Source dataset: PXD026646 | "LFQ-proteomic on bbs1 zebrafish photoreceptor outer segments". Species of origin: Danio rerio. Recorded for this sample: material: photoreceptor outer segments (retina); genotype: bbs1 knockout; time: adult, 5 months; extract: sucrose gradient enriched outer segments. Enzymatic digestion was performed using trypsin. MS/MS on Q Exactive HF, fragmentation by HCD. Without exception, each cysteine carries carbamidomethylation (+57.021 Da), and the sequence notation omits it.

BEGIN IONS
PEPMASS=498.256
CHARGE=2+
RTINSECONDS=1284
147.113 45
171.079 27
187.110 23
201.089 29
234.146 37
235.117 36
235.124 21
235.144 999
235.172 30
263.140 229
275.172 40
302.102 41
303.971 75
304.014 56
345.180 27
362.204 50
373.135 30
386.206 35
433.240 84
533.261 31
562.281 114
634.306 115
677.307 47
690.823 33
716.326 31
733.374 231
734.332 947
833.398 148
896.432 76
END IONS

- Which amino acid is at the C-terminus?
  K, that is, lysine.

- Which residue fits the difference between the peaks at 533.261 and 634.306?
  The residue matching the gap of 101.045 is threonine (T), residue mass 101.048.

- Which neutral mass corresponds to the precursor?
  From (m/z − 1.00728) × 2 we get 994.497 Da.

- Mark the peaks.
  147.11 = y(1); 275.17 = y(2); 533.26 = y(4); 634.31 = y(5); 733.37 = y(6); 896.43 = y(7); 263.14 = b(2); 362.20 = b(3); 386.21 = y(3)-H2O; 235.14 = a(2)

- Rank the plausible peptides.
  VYVTEEQK, probability 99%

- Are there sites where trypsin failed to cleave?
  No.

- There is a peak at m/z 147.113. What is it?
  m/z 147.113: y(1), the last residue (K), charge 1+.

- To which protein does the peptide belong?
  Phosphatidylinositol 5-phosphate 4-kinase type-2 gamma (pip4k2c, Q6IQE1), residues 248 to 255.

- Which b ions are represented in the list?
  b2 and b3.